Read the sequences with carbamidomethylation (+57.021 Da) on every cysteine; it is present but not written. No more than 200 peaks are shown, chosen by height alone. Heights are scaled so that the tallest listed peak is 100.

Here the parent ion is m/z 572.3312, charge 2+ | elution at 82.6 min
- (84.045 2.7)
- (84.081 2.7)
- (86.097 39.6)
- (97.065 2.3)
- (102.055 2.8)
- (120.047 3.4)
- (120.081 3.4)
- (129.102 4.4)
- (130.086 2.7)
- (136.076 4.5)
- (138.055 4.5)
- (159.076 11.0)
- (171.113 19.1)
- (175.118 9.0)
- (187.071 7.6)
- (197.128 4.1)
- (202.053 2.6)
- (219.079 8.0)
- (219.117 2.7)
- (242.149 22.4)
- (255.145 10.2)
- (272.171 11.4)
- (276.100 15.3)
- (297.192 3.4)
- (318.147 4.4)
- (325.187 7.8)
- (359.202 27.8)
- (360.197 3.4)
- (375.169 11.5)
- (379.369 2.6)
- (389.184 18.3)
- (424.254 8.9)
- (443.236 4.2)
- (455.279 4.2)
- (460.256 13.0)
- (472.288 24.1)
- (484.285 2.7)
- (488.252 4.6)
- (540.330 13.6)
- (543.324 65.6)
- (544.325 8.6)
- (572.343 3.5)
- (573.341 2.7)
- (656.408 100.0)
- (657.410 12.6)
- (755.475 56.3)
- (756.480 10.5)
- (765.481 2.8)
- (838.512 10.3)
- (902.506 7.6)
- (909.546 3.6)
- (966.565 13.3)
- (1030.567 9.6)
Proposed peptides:
#1 LGAM(ox)VLALSPR, probability 99%
Error: -0.3 ppm; Explained intensity: 87%; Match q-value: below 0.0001; Protein match: C3H1-type domain-containing protein (CHLRE_11g476200v5, A0A2K3D8C6); Location: 706-716; Organism: Chlamydomonas reinhardtii; Measured neutral mass: 1142.648 Da
Identified fragments:
86.097 → immonium L/I
171.113 → b2
175.118 → y1
219.079 → internal-AM(ox)
242.149 → b3
255.145 → y2-NH3
272.171 → y2
276.100 → internal-GAM(ox)
318.147 → internal-AM(ox)V
325.187 → b4-CH4SO
359.202 → y3
360.197 → internal-M(ox)VL
375.169 → internal-GAM(ox)V
389.184 → b4
424.254 → b5-CH4SO
460.256 → a5
472.288 → y4
488.252 → b5
540.330 → parent-CH4SO^2
543.324 → y5
544.325 → y5 isotope
656.408 → y6
657.410 → y6 isotope
755.475 → y7
756.480 → y7 isotope
838.512 → y8-CH4SO
902.506 → y8
909.546 → y9-CH4SO
966.565 → y10-CH4SO
1030.567 → y10

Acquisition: The sample material stems from Chlamydomonas reinhardtii. Recorded for this sample: material: soluble secretome of mating gametes; extract: SDS-PAGE gel slice, tryptic digest. Digestion of the proteins employed trypsin. The experiment used Orbitrap Fusion as its mass spectrometer.